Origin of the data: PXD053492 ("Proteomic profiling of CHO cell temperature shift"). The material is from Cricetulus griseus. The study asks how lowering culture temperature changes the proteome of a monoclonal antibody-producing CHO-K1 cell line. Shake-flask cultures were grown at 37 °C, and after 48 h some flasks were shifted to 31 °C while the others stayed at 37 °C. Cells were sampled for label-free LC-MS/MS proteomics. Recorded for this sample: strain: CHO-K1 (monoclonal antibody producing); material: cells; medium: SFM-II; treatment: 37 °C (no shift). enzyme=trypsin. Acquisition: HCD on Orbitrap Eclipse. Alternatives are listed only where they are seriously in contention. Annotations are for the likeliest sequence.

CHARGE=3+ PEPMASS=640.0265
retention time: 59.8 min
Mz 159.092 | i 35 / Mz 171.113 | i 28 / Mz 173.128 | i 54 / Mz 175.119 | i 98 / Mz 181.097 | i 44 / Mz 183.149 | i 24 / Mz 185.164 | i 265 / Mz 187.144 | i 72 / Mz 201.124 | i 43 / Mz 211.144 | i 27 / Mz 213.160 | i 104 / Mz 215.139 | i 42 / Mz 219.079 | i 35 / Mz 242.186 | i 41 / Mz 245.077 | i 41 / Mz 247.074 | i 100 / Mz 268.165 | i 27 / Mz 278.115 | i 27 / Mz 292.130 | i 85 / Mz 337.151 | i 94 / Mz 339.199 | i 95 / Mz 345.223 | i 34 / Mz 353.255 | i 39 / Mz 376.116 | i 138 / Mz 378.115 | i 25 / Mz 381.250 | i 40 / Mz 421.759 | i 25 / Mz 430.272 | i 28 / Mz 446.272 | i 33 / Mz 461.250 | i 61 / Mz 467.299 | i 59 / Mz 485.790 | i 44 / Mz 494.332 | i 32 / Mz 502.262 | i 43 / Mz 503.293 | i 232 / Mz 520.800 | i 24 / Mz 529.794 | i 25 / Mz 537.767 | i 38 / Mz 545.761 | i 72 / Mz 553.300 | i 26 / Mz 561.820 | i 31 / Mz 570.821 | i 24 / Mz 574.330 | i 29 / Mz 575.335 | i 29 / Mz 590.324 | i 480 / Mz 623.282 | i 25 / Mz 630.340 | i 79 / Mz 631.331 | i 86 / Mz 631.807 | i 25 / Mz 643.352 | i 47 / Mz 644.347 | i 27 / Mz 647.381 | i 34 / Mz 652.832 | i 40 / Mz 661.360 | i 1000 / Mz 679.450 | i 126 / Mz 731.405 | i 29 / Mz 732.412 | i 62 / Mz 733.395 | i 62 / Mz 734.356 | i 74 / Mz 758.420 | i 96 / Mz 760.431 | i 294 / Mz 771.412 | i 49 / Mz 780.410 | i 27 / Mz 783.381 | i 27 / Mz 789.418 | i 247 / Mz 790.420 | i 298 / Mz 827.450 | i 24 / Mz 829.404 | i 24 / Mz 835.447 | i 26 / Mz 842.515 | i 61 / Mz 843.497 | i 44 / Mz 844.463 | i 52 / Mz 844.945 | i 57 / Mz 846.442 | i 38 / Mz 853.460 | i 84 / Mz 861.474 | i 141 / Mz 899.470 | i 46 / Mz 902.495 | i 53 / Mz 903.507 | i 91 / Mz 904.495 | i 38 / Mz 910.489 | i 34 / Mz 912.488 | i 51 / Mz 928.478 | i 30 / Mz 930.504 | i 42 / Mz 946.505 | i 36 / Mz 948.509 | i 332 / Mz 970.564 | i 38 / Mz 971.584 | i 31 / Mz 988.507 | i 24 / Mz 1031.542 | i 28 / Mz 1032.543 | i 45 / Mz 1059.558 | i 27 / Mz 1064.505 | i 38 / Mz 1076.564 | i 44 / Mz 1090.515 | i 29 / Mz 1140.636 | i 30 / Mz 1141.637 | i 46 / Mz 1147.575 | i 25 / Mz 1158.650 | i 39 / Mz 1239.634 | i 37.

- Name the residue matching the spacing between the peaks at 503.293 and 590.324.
  A gap of 87.031 fits serine (S), residue mass 87.032.

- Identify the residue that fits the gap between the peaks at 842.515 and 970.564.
  Observed 128.049, residue mass 128.059, matched to glutamine (Q).

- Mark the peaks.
  - VA internal, 171.11
- TV-CO internal, 173.13
- y1, 175.12
- a2, 185.16
- TV internal, 201.12
- b4-NH3(2+), 211.14
- b2, 213.16
- IK internal, 242.19
- QY internal, 292.13
- PLQ internal, 339.20
- y3, 345.22
- b7(2+), 421.76
- y4, 446.27
- KPLQ internal, 467.30
- b8(2+), 485.79
- PLQY internal, 502.26
- y5, 503.29
- b10-H2O(2+), 570.82
- y6, 590.32
- y7-H2O, 643.35
- y7, 661.36
- b6, 679.45
- y8, 760.43
- y15-H2O(2+), 780.41
- y15(2+), 789.42
- b7, 842.52
- y16-NH3(2+), 844.95
- y16(2+), 853.46
- y9, 861.47
- y10-H2O, 930.50
- y10, 948.51
- b8, 970.56
- y11, 1076.56
- b10-H2O, 1140.64
- b10, 1158.65
- y12, 1239.63

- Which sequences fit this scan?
  VIKPLQYQSTVASGTVAR 0.99

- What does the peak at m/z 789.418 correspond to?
  The annotation at m/z 789.418 is y15(2+), which stands for the last 15 residues (PLQYQSTVASGTVAR), charge 2+.

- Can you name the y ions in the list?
  y1, y3, y4, y5, y6, y7, y8, y9, y10, y11, y12, y15 and y16.

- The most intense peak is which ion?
  That peak, m/z 661.360, is y7: the last 7 residues (ASGTVAR), charge 1+.